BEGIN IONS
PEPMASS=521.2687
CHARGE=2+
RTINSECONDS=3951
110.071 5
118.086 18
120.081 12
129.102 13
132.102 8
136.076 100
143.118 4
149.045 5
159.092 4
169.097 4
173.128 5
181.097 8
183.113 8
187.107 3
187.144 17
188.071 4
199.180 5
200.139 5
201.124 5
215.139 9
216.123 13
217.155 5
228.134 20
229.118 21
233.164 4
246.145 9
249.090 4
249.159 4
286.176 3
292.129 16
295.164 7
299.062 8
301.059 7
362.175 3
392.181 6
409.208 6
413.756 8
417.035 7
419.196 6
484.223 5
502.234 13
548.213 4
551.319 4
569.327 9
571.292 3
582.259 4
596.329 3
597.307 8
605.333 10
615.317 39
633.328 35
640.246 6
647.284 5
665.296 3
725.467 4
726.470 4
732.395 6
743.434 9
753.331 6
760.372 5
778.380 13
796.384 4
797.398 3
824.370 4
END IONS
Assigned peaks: {"y1 +V": 118.09, "y2 +Q": 246.15, "y3 +Y": 409.21, "b2 +TL": 215.14, "b3 +M[Oxidation]": 362.18, "b6 +TGL": 633.33, "b7 +Y": 796.38, "y2-H2O": 228.13, "y2-NH3": 229.12, "y3-NH3": 392.18, "b5-H2O": 502.23, "b6-CH4SO": 569.33, "b6-H2O": 615.32, "b7-CH4SO": 732.40, "b7-H2O": 778.38, "a2": 187.14, "a6": 605.33, "int(M[Oxidation]T)": 249.09, "int(YQ)": 292.13, "int(LM[Oxidation]TG)": 419.20, "immonium Y": 136.08}
ID: TLM[Oxidation]TGLYQV
Probability: 99%
Alternative assignments: n/a
Chemical formula: C46H76N10O15S; Error: +1.5 ppm; Intensity explained: 60%; Backbone bonds with an ion: 5 of 8; Measured neutral mass: 1040.523 Da

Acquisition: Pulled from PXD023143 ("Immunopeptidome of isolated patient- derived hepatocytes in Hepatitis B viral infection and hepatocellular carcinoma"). The sample was sourced from Homo sapiens. Conditions of this sample: extract: HLA-I bound peptides (immunoprecipitation). The peptides were analyzed without enzymatic digestion. The fragmentation method was HCD, and the measurements were made on Orbitrap Fusion Lumos.